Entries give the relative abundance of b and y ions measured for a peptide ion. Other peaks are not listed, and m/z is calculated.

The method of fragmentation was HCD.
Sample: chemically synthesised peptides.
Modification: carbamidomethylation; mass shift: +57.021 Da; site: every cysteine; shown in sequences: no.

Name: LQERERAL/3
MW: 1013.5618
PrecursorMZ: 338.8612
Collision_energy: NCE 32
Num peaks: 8
132.102 230 y1
203.139 70 y2
322.696 519 y5²⁺
359.240 140 y3
387.217 999 y6²⁺
442.241 50 b7²⁺
488.283 230 y4
656.336 120 b5

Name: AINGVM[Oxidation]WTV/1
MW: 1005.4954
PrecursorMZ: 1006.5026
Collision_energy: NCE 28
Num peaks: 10
219.134 150 y2
356.193 390 b4
405.213 140 y3
455.261 440 b5
552.249 999 y4
602.297 719 b6
651.317 180 y5
788.376 460 b7
822.381 230 y7
889.424 280 b8

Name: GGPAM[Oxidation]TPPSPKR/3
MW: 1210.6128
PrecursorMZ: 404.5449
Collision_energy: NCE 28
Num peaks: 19
115.050 128 b2
175.119 103 y1
200.637 128 y3²⁺
212.103 231 b3
283.140 77 b4
292.679 103 y5²⁺
341.206 999 y6²⁺
391.730 307 y7²⁺
400.267 384 y3
430.175 51 b5
465.247 256 y8²⁺
487.299 231 y4
500.766 436 y9²⁺
531.223 26 b6
549.292 359 y10²⁺
584.352 589 y5
681.404 743 y6
782.452 179 y7
929.487 26 y8

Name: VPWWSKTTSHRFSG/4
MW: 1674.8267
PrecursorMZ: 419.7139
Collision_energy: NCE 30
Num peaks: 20
163.071 20 y2
197.128 60 b2
302.154 120 y5²⁺
345.670 100 y6²⁺
396.193 80 y7²⁺
431.883 40 y11³⁺
446.717 210 y8²⁺
466.241 180 y4
493.909 70 y12³⁺
510.765 160 y9²⁺
526.260 619 y13³⁺
554.281 420 y10²⁺
603.300 200 y5
647.320 999 y11²⁺
690.332 230 y6
740.360 569 y12²⁺
791.379 310 y7
892.427 320 y8
1020.522 70 y9
1107.554 150 y10